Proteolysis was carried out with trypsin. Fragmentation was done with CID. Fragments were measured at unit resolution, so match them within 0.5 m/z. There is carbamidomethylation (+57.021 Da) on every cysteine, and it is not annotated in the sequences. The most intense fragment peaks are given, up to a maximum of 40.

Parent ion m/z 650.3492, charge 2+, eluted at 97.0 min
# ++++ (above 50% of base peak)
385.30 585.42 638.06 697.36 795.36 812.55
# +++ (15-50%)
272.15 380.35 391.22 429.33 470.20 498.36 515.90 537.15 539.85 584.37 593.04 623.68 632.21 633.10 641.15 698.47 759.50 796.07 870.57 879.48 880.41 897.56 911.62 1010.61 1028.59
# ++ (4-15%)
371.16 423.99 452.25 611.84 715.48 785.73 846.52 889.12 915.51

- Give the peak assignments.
  272.15 -> y2+ | 385.30 -> y3+ | 498.36 -> y4+ | 585.42 -> y5+ | 698.47 -> y6+ | 812.55 -> y7+ | 911.62 -> y8+ | 715.48 -> b7+ | 915.51 -> b9+ | 1028.59 -> b10+ | 371.16 -> b4-H2O+ | 470.20 -> b5-H2O+ | 697.36 -> b7-H2O+ | 897.56 -> b9-H2O+ | 1010.61 -> b10-H2O+ | 641.15 -> prec-H2O++

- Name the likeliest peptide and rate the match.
  * EDGSVNLSLLPR (99%)

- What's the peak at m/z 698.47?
  Peak m/z 698.47 -> y6+: the last 6 residues (LSLLPR), charge 1+.

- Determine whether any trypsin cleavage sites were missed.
  None were missed.

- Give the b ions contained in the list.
  b7, b9 and b10.